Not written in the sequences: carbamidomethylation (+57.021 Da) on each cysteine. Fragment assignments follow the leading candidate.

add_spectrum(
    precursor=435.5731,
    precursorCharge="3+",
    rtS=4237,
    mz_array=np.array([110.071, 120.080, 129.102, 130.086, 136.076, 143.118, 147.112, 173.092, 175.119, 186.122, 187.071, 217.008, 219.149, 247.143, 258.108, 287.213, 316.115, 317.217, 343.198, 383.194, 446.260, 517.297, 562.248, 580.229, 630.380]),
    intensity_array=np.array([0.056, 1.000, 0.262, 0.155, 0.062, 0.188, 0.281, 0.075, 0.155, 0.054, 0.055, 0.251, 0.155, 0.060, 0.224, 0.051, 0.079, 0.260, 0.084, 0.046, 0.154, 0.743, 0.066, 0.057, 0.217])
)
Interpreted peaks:
y_1 147.11
y_3 317.22
y_4 446.26
y_5 517.30
y_6 630.38
b_2 247.14
b_5 562.25
y_1-H2O 129.10
y_1-NH3 130.09
a_2 219.15
internal EG 187.07
internal AEG 258.11
internal EEG 316.12
imm. F 120.08
Shortlist:
- FVEEGLIAEGIK [99%]
Modified residues: none | Molecular formula: C60H97N13O19 | Calculated mass: 1303.7024 Da | Intensity explained: 77% | Cleavages seen: 7 of 11 | Observed mass: 1303.697 Da | Order taken from the database: F1-V2, E3-G5, G10-I11

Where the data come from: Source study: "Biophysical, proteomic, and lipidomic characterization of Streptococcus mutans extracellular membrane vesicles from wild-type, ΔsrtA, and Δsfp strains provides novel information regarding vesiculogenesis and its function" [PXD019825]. Sample species: Streptococcus mutans serotype C. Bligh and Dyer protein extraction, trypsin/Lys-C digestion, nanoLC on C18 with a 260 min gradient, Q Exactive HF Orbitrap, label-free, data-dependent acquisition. Experimental condition: material: cytoplasmic membrane; medium: Terleckyj defined medium; genotype: srtA deletion. Proteins were digested with trypsin. Spectra from Q Exactive HF.